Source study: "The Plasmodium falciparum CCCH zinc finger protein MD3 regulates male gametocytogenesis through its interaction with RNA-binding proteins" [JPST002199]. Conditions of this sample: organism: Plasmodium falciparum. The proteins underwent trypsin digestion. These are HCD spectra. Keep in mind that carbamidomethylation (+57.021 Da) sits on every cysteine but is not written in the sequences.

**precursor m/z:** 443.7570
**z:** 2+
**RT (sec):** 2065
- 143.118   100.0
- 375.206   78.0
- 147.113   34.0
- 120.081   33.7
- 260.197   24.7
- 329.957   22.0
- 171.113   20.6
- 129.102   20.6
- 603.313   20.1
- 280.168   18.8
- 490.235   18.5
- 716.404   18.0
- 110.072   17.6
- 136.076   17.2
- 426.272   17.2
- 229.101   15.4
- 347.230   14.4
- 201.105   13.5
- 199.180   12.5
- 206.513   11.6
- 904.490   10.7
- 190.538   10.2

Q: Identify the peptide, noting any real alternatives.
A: GLLIDPMK (confidence 0.99)

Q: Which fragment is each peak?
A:
mz,ion
129.102,y1-H2O
143.118,a2
147.113,y1
171.113,b2
201.105,int PM-CO
229.101,int PM
375.206,y3
490.235,y4
603.313,y5
716.404,y6